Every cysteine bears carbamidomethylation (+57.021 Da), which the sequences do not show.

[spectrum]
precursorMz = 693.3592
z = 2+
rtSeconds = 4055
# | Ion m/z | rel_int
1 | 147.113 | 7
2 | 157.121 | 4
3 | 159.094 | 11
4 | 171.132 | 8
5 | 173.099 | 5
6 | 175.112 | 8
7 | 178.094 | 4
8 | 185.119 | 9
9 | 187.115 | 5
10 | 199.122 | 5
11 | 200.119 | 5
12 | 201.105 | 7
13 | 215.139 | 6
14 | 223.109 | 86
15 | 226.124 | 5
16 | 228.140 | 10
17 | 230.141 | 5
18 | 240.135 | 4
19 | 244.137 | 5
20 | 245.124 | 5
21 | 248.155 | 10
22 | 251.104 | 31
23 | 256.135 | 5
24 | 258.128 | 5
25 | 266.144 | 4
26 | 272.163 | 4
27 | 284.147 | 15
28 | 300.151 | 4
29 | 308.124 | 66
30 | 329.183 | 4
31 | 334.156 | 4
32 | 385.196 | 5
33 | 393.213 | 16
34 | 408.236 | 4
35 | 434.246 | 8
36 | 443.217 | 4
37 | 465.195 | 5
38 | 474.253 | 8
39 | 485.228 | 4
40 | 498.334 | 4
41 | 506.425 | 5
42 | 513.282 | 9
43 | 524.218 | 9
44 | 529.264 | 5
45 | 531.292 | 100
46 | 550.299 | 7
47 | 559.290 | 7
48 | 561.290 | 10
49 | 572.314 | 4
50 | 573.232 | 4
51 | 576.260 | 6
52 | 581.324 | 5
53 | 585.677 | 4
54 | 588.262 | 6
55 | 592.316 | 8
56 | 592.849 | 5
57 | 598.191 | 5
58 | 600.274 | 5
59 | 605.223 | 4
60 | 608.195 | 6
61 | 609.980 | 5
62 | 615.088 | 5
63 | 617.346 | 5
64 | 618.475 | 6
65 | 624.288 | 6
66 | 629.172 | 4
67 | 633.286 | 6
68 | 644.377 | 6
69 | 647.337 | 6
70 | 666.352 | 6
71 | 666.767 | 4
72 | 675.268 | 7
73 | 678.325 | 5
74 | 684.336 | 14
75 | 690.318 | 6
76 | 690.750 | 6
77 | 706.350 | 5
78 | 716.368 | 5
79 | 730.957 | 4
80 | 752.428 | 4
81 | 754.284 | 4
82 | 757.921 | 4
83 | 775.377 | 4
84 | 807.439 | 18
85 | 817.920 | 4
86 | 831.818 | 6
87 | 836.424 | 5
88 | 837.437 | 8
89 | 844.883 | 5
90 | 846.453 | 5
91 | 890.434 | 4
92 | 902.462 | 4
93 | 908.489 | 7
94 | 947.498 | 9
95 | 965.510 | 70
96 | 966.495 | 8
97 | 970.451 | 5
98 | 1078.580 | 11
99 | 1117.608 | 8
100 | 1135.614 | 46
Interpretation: SYGLGTYLPWTK, 0.99
PTMs: none
Elemental formula: C67H96N14O18
Calculated monoisotopic mass: 1384.7027 Da
Precursor error: +0.8 ppm
Bonds covered: 8 of 11
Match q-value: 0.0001
Fragment assignments: 147.113 is y(1) | 159.094 is immonium W | 223.109 is a(2) | 251.104 is b(2) | 272.163 is int LGT | 308.124 is b(3) | 329.183 is int GLGT | 474.253 is y(8)-H2O++ | 513.282 is y(4)-H2O | 531.292 is y(4) | 644.377 is y(5) | 807.439 is y(6) | 908.489 is y(7) | 947.498 is y(8)-H2O | 965.510 is y(8) | 1117.608 is y(10)-H2O | 1135.614 is y(10)

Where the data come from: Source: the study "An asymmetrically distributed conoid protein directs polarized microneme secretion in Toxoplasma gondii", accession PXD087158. Species: Toxoplasma gondii ME49. Experimental condition: extract: streptavidin enrichment of biotinylated proteins, in-gel tryptic digest. Enzyme: trypsin.